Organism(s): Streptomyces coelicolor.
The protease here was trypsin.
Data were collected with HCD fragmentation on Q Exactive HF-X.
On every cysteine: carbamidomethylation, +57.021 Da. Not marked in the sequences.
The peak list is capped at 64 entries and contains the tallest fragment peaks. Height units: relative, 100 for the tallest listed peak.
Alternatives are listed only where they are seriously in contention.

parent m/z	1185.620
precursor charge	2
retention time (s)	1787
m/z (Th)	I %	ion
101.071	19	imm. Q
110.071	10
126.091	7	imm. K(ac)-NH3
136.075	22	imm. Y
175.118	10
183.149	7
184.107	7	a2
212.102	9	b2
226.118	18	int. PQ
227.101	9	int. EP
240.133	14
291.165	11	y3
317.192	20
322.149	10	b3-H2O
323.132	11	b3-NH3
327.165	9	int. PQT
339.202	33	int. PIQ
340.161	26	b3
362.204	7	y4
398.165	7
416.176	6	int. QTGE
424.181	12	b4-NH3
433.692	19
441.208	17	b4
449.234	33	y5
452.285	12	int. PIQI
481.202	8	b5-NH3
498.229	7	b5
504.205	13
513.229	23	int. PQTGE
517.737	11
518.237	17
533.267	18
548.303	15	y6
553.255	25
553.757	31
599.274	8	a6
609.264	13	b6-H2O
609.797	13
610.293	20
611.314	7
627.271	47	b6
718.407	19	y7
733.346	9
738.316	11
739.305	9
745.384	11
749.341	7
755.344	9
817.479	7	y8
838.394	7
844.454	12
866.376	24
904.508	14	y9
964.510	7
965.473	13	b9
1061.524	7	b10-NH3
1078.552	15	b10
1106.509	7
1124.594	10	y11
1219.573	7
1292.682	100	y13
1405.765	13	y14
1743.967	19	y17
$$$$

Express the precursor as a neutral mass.
Taking the proton mass 1.00728 off the m/z and then multiplying by 2 gives 2369.225 Da.

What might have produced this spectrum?
NPQTGEPIQIPAGYSVK[+42.0106]VSAGSK, probability 99%

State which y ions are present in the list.
y3, y4, y5, y6, y7, y8, y9, y11, y13, y14 and y17.

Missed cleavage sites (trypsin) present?
It has none.

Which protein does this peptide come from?
DNA-binding protein HU 1 (hup1, P0A3H5), residues 63 to 85.

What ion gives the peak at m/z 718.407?
That peak, m/z 718.407, is y7: the last 7 residues (KVSAGSK), charge 1+.